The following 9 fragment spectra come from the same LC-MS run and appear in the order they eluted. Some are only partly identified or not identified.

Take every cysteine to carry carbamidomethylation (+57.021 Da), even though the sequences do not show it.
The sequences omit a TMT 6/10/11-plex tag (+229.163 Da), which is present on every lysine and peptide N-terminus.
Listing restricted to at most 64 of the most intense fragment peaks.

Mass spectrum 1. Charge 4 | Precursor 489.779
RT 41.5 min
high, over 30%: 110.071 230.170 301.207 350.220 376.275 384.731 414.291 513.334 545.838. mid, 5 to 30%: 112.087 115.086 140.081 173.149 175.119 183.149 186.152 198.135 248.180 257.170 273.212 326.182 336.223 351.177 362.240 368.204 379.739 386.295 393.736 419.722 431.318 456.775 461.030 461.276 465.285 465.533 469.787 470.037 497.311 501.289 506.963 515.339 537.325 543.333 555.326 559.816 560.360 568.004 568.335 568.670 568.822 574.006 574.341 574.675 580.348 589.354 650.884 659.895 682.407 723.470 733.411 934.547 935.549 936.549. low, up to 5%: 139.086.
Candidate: AIERS[Phospho]PGGRPIHK, 99%
Calculated mass: 1955.0872 Da
Observed mass: 1955.087 Da
Residues whose order the peaks leave open: G7-R9, P10-I11
Marked peaks:
m/z 376.275: y_1
m/z 513.334: y_2
m/z 257.170: y_2^2
m/z 723.470: y_4
m/z 362.240: y_4^2
m/z 497.311: y_7^2
m/z 545.838: y_8^2
m/z 301.207: b_1
m/z 414.291: b_2
m/z 543.333: b_3
m/z 350.220: b_4^2
m/z 537.325: y_8-NH3^2
m/z 580.348: y_9-H3PO4^2
m/z 682.407: b_4-NH3
m/z 384.731: b_5-H3PO4^2
m/z 568.335: b_9-H3PO4^2
m/z 273.212: a_1
m/z 386.295: a_2
m/z 515.339: a_3
m/z 465.285: precursor-H3PO4^4
m/z 368.204: int PGGR
m/z 110.071: H immonium
m/z 112.087: R-NH3 immonium
m/z 230.170: intact tag
m/z 465.533: precursor-H3PO4^4 iso1

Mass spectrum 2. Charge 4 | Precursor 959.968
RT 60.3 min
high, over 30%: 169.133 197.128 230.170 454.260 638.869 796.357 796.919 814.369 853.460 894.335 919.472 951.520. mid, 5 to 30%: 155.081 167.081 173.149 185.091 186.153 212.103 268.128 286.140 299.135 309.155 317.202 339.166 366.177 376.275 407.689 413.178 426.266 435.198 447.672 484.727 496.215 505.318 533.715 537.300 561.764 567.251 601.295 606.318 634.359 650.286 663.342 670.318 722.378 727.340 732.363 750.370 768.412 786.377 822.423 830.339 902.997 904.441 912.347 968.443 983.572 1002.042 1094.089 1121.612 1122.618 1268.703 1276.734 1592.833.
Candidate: SHM[Oxidation]S[Phospho]GSPGPGGSNTAPSTPVIGGSDKPGMEEK, 70% or SHM[Oxidation]SGS[Phospho]PGPGGSNTAPSTPVIGGSDKPGMEEK, 25%
Same sequence; the site is what is uncertain.
Observed mass: 3835.843 Da
Marked peaks (top candidate):
m/z 376.275: y_1
m/z 505.318: y_2
m/z 634.359: y_3
m/z 822.423: y_5
m/z 919.472: y_6
m/z 1276.734: y_7
m/z 638.869: y_7^2
m/z 768.412: y_10^2
m/z 1592.833: y_11
m/z 796.919: y_11^2
m/z 853.460: y_12^2
m/z 902.997: y_13^2
m/z 951.520: y_14^2
m/z 1002.042: y_15^2
m/z 1094.089: y_17^2
m/z 317.202: b_1
m/z 454.260: b_2
m/z 601.295: b_3
m/z 912.347: b_6
m/z 533.715: b_8^2
m/z 537.300: b_3-CH4SO
m/z 670.318: b_4-H3PO4
m/z 727.340: b_5-H3PO4
m/z 814.369: b_6-H3PO4
m/z 894.335: b_6-H2O
m/z 407.689: b_6-H3PO4^2
m/z 447.672: b_6-H2O^2
m/z 968.443: b_8-H3PO4
m/z 484.727: b_8-H3PO4^2
m/z 561.764: b_10-H3PO4^2
m/z 426.266: a_2
m/z 155.081: int PG
m/z 167.081: int SP-H2O
m/z 169.133: int PV-CO
m/z 185.091: int SP
m/z 197.128: int PV
m/z 212.103: int GPG
m/z 268.128: int PST-H2O
m/z 286.140: int PST
m/z 299.135: int GSPG
m/z 309.155: int PGPG
m/z 339.166: int SPGP
m/z 366.177: int PGPGG
m/z 413.178: int PGGSN
m/z 230.170: intact tag

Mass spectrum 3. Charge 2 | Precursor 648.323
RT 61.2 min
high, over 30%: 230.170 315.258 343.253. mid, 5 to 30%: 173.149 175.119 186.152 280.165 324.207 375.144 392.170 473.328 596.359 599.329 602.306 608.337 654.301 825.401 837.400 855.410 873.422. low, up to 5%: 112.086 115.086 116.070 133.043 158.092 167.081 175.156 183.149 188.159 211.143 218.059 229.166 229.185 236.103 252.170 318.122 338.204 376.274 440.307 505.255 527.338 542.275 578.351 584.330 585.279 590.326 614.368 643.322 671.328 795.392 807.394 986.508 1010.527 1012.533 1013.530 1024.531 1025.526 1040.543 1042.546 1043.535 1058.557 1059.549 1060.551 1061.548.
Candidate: LPSS[Phospho]PLGCR, 99%
Calculated mass: 1294.6308 Da
Observed mass: 1294.631 Da
Residues whose order the peaks leave open: G7-C8
Marked peaks:
m/z 175.119: y_1
m/z 392.170: y_3
m/z 505.255: y_4
m/z 602.306: y_5
m/z 343.253: b_1
m/z 440.307: b_2
m/z 527.338: b_3
m/z 158.092: y_1-NH3
m/z 318.122: y_2-NH3
m/z 375.144: y_3-NH3
m/z 585.279: y_5-NH3
m/z 671.328: y_6-H3PO4
m/z 855.410: y_8-H3PO4
m/z 596.359: b_4-H3PO4
m/z 315.258: a_1
m/z 599.329: precursor-H3PO4^2
m/z 112.086: R-NH3 immonium
m/z 133.043: C(cam) immonium
m/z 230.170: intact tag

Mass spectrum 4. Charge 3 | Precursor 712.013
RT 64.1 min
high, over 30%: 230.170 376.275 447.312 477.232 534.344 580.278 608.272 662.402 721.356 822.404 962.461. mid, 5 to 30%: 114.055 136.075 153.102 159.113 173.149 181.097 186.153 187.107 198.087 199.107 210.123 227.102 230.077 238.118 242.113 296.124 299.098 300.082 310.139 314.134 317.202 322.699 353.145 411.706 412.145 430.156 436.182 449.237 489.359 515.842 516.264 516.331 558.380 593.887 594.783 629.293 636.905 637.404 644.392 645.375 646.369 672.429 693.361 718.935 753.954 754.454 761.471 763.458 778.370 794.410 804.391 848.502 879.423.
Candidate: SCMLTGT[Phospho]PESVQSAK, 99%
Calculated mass: 2133.0253 Da
Observed mass: 2133.017 Da
Residues whose order the peaks leave open: T7-E9
Marked peaks:
m/z 376.275: y_1
m/z 447.312: y_2
m/z 534.344: y_3
m/z 662.402: y_4
m/z 761.471: y_5
m/z 848.502: y_6
m/z 317.202: b_1
m/z 477.232: b_2
m/z 608.272: b_3
m/z 721.356: b_4
m/z 822.404: b_5
m/z 879.423: b_6
m/z 516.331: y_3-H2O
m/z 644.392: y_4-H2O
m/z 645.375: y_4-NH3
m/z 322.699: y_4-H2O^2
m/z 804.391: b_5-H2O
m/z 962.461: b_7-H3PO4
m/z 449.237: a_2
m/z 580.278: a_3
m/z 693.361: a_4
m/z 794.410: a_5
m/z 159.113: int SV-CO
m/z 187.107: int SV
m/z 199.107: int PE-CO
m/z 227.102: int PE
m/z 296.124: int PES-H2O
m/z 314.134: int PES
m/z 230.170: intact tag

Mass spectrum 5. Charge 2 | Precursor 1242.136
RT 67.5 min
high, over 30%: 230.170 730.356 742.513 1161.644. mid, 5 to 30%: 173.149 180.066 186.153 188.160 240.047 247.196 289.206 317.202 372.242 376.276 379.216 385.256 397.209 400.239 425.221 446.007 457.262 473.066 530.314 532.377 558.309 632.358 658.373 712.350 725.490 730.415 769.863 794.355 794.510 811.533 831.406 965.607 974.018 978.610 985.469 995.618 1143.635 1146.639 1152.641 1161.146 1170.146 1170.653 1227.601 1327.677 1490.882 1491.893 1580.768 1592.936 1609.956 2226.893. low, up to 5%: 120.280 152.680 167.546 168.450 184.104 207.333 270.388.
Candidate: SM[Oxidation]GTGDTPGLEVPSS[Phospho]PLRK, 90%
Calculated mass: 2482.2544 Da
Observed mass: 2482.257 Da
Residues whose order the peaks leave open: M2-D6, T7-S15, P16-L17
Marked peaks:
m/z 376.276: y_1
m/z 532.377: y_2
m/z 742.513: y_4
m/z 317.202: b_1
m/z 794.355: b_6
m/z 725.490: y_4-NH3
m/z 811.533: y_5-H3PO4
m/z 995.618: y_7-H3PO4
m/z 1490.882: y_12-H3PO4
m/z 400.239: b_2-CH4SO
m/z 457.262: b_3-CH4SO
m/z 558.309: b_4-CH4SO
m/z 730.356: b_6-CH4SO
m/z 831.406: b_7-CH4SO
m/z 1227.601: b_11-CH4SO
m/z 289.206: a_1
m/z 397.209: int PGLE
m/z 230.170: intact tag
m/z 1491.893: y_12-H3PO4 iso1

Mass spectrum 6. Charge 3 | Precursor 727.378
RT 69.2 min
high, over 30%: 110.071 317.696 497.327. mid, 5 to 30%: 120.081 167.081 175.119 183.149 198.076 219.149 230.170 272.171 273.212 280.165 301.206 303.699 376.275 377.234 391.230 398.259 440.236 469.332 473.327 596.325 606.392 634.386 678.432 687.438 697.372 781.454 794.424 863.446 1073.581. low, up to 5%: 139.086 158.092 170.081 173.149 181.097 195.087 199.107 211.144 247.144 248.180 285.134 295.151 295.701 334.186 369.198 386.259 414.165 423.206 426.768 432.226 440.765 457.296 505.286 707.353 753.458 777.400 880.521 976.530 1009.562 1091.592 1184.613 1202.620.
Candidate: APVHFVEPLS[Phospho]PTGVAGHR, 99%
Calculated mass: 2179.1142 Da
Observed mass: 2179.112 Da
Residues whose order the peaks leave open: P8-S10, G13-V14, G16-H17
Marked peaks:
m/z 175.119: y_1
m/z 369.198: y_3
m/z 440.236: y_4
m/z 596.325: y_6
m/z 697.372: y_7
m/z 794.424: y_8
m/z 301.206: b_1
m/z 398.259: b_2
m/z 497.327: b_3
m/z 634.386: b_4
m/z 317.696: b_4^2
m/z 781.454: b_5
m/z 391.230: b_5^2
m/z 880.521: b_6
m/z 440.765: b_6^2
m/z 1009.562: b_7
m/z 505.286: b_7^2
m/z 158.092: y_1-NH3
m/z 295.151: y_2-NH3
m/z 423.206: y_4-NH3
m/z 777.400: y_8-NH3
m/z 863.446: y_9-H3PO4
m/z 432.226: y_9-H3PO4^2
m/z 976.530: y_10-H3PO4
m/z 1073.581: y_11-H3PO4
m/z 1202.620: y_12-H3PO4
m/z 273.212: a_1
m/z 469.332: a_3
m/z 606.392: a_4
m/z 753.458: a_5
m/z 181.097: int PT-H2O
m/z 183.149: int PL-CO
m/z 195.087: int GH
m/z 199.107: int PT
m/z 211.144: int PL
m/z 219.149: int FV-CO
m/z 247.144: int FV
m/z 285.134: int HF
m/z 334.186: int PVH
m/z 110.071: H immonium
m/z 120.081: F immonium
m/z 230.170: intact tag

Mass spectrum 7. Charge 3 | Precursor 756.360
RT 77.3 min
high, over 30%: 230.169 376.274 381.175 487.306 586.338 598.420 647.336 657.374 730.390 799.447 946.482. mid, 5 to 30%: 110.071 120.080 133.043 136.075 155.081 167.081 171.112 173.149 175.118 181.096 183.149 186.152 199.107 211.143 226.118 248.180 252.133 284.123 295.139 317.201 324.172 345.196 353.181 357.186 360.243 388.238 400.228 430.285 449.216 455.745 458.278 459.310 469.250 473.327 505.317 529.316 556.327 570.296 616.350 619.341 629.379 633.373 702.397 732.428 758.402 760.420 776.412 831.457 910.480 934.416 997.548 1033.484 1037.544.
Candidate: DLAGAPPGEVVGCFTPQS[Phospho]R, 85% or DLAGAPPGEVVGCFT[Phospho]PQSR, 10%
Same sequence; the site is what is uncertain.
Calculated mass: 2266.0656 Da
Observed mass: 2266.058 Da
Residues whose order the peaks leave open: P6-E9, V10-S18
Marked peaks (top candidate):
m/z 175.118: y_1
m/z 345.196: b_1
m/z 458.278: b_2
m/z 529.316: b_3
m/z 586.338: b_4
m/z 657.374: b_5
m/z 1037.544: b_9
m/z 469.250: y_4-H3PO4
m/z 570.296: y_5-H3PO4
m/z 934.416: y_8-H3PO4
m/z 1033.484: y_9-H3PO4
m/z 317.201: a_1
m/z 430.285: a_2
m/z 629.379: a_5
m/z 226.118: int GAP
m/z 252.133: int PPG
m/z 284.123: int PGE
m/z 381.175: int PPGE
m/z 120.080: F immonium
m/z 133.043: C(cam) immonium
m/z 230.169: intact tag

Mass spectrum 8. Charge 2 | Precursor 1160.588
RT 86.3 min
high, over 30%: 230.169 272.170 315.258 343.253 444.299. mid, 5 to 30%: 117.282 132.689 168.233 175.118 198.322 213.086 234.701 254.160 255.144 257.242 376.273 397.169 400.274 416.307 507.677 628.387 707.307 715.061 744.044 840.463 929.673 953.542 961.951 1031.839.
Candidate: LTPSPDIIVLSDNEASS[Phospho]PR, 75% or LTPSPDIIVLS[Phospho]DNEASSPR, 10% or something unlisted, 15%
Same sequence; the site is what is uncertain.
Observed mass: 2319.161 Da
Marked peaks (top candidate):
m/z 175.118: y_1
m/z 272.170: y_2
m/z 343.253: b_1
m/z 444.299: b_2
m/z 628.387: b_4
m/z 840.463: b_6
m/z 953.542: b_7
m/z 254.160: y_2-H2O
m/z 255.144: y_2-NH3
m/z 315.258: a_1
m/z 416.307: a_2
m/z 213.086: int PD
m/z 397.169: int PSPD
m/z 230.169: intact tag

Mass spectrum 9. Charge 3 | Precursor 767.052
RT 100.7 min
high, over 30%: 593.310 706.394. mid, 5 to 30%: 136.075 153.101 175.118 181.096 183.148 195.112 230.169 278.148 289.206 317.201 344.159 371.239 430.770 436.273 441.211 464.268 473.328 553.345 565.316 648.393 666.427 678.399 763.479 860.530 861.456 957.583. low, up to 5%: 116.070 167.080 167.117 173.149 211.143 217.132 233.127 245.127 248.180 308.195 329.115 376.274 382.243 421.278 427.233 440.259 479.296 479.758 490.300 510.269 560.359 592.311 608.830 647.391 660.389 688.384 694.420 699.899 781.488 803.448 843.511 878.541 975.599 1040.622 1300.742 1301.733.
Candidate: SFELPPYT[Phospho]PPPILS[Phospho]PVR, 85% or SFELPPY[Phospho]TPPPILS[Phospho]PVR, 15%
Same sequence; the site is what is uncertain.
Calculated mass: 2298.1305 Da
Observed mass: 2298.134 Da
Residues whose order the peaks leave open: P6-P9, P11-S14, P15-V16
Marked peaks (top candidate):
m/z 175.118: y_1
m/z 371.239: y_3
m/z 861.456: y_7
m/z 479.758: y_8^2
m/z 317.201: b_1
m/z 464.268: b_2
m/z 593.310: b_3
m/z 706.394: b_4
m/z 803.448: b_5
m/z 440.259: y_4-H3PO4
m/z 553.345: y_5-H3PO4
m/z 666.427: y_6-H3PO4
m/z 763.479: y_7-H3PO4
m/z 382.243: y_7-H3PO4^2
m/z 860.530: y_8-H3PO4
m/z 430.770: y_8-H3PO4^2
m/z 957.583: y_9-H3PO4
m/z 479.296: y_9-H3PO4^2
m/z 688.384: b_4-H2O
m/z 289.206: a_1
m/z 436.273: a_2
m/z 565.316: a_3
m/z 678.399: a_4
m/z 167.117: int PP-CO
m/z 183.148: int LP-CO
m/z 195.112: int PP
m/z 211.143: int LP
m/z 308.195: int LPP
m/z 421.278: int PPIL
m/z 136.075: Y immonium
m/z 230.169: intact tag

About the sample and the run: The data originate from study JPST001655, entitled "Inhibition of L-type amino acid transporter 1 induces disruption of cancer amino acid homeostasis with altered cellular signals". Taxonomy: Homo sapiens. Phosphoproteomics of three human biliary tract cancer cell lines treated briefly with the LAT1 inhibitor JPH203 versus untreated controls. Cells were treated for 15 or 30 minutes to find immediate phosphorylation signaling changes. Recorded for this sample: material: biliary tract cancer cells; strain: KKU-100; time: 15 min; extract: Fe(III)-IMAC phosphopeptide enrichment. Peptides were produced with trypsin as the protease. Instrument | Q Exactive.